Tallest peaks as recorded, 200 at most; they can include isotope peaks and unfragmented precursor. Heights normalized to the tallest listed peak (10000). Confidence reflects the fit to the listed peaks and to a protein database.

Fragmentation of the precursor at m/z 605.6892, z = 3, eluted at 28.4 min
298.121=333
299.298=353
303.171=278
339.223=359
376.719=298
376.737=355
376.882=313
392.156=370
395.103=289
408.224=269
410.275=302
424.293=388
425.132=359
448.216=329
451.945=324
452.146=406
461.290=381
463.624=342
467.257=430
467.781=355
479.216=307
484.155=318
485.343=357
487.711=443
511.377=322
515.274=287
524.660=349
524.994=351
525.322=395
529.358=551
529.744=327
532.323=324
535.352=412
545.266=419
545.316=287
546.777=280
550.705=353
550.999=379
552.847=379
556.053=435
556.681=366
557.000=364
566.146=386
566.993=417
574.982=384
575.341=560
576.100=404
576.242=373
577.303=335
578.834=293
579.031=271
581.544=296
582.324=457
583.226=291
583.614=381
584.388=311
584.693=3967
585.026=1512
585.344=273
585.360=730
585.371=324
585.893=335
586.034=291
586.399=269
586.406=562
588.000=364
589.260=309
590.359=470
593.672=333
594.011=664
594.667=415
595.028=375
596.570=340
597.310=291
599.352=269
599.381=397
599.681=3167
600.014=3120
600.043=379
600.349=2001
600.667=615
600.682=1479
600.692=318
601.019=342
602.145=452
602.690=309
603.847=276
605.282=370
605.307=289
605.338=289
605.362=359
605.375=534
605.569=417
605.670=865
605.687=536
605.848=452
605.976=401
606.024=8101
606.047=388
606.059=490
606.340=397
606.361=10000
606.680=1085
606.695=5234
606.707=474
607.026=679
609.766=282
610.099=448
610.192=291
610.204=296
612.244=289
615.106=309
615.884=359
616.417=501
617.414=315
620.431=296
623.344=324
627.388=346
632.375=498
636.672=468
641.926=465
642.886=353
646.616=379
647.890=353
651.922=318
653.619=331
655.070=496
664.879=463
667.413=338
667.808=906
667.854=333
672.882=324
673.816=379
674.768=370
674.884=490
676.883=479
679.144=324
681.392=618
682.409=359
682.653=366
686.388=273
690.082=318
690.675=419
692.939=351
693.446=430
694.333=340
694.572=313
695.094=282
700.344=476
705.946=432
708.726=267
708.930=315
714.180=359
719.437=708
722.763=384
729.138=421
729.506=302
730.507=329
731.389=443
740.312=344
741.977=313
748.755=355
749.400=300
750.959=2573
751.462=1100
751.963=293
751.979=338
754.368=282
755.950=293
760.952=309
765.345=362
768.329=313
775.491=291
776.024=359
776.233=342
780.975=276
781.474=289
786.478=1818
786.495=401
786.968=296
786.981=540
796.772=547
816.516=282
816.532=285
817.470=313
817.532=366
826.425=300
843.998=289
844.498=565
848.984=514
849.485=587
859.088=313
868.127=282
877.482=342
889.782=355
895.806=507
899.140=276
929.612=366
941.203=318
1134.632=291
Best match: ENADSQIKLSIKRLVT
P(correct): 90%
Elemental formula: C78H139N23O26; Calculated mass: 1814.0262 Da; Precursor error: +10.8 ppm; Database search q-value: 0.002; Observed mass: 1814.046 Da; Residues the ladder does not order: E1-N2, S5-I7, S10-I11, K12-T16
Annotation:
529.358 → y9++
599.381 → y5-NH3
599.681 → parent-H2O+++
600.014 → parent-H2O+++ isotope
600.349 → parent-H2O+++ 2nd isotope
600.682 → parent-H2O+++ 3rd isotope
605.687 → parent+++
616.417 → y5
617.414 → y5 isotope
693.446 → y12++
750.959 → y13++
751.462 → y13++ isotope
751.963 → y13++ 2nd isotope
786.478 → y14++
786.981 → y14++ isotope
816.532 → y7
929.612 → y8

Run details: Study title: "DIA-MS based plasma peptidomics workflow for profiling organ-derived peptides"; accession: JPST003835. Sample source (organism): Mus musculus. Experimental condition: material: liver; extract: endogenous peptide extract. There was no protease digestion in this experiment. These spectra were measured on timsTOF HT.